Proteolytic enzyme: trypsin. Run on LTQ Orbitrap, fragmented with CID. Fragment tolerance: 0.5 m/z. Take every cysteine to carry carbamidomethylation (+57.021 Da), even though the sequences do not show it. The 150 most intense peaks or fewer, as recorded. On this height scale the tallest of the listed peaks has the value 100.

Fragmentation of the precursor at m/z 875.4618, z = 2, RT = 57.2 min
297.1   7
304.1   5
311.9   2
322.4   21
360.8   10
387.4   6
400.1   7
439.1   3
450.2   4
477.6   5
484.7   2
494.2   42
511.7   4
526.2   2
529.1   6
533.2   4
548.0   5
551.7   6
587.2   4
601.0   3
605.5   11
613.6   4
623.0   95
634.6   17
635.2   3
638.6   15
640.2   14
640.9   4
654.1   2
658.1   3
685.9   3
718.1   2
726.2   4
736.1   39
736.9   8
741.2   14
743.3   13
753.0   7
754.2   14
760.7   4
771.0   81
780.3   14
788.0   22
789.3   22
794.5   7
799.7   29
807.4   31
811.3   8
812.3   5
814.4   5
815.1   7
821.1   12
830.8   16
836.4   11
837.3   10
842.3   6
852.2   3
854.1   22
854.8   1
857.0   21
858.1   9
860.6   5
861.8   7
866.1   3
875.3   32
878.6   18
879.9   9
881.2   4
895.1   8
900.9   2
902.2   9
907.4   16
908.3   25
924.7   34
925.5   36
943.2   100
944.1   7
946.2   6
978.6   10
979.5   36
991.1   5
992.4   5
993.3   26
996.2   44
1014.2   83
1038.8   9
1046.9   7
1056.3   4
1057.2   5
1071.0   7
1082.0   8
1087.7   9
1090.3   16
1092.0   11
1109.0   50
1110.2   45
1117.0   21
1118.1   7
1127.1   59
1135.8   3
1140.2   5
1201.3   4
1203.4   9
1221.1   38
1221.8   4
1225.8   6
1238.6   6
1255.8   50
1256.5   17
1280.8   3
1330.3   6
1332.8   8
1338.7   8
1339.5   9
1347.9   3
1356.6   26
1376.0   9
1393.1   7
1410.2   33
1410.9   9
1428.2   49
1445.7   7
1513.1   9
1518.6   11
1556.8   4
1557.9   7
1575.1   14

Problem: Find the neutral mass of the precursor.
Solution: In daltons, 1748.909, from (m/z − 1.00728) × 2.

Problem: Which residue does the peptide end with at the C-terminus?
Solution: The residue is arginine (R).

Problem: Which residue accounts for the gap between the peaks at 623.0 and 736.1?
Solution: The residue matching the gap of 113.1 is leucine or isoleucine (L/I), residue mass 113.1.

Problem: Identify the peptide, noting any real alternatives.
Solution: ATNLEELTAAIETAFR
ID confidence: near certain

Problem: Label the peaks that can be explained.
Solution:
b4 400.1
y4 494.2
b5 529.1
y5 623.0
b6-H2O 640.2
b6-NH3 640.9
b6 658.1
y6-H2O 718.1
y6 736.1
a7 743.3
b7-H2O 753.0
b7-NH3 754.2
b7 771.0
y14-H2O^2+ 780.3
y14^2+ or y7-H2O 789.3
y7 807.4
y15-H2O^2+ 830.8
b8-H2O 854.1
b9 943.2
b9 isotope 944.1
y9 979.5
b10-H2O 996.2
b10 1014.2
b11 1127.1
y11-H2O 1203.4
b12 1256.5
b13-H2O 1339.5
b14 1428.2

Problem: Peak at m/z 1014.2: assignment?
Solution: The peak at m/z 1014.2 belongs to b10, i.e. the first 10 residues (ATNLEELTAA), charge 1+.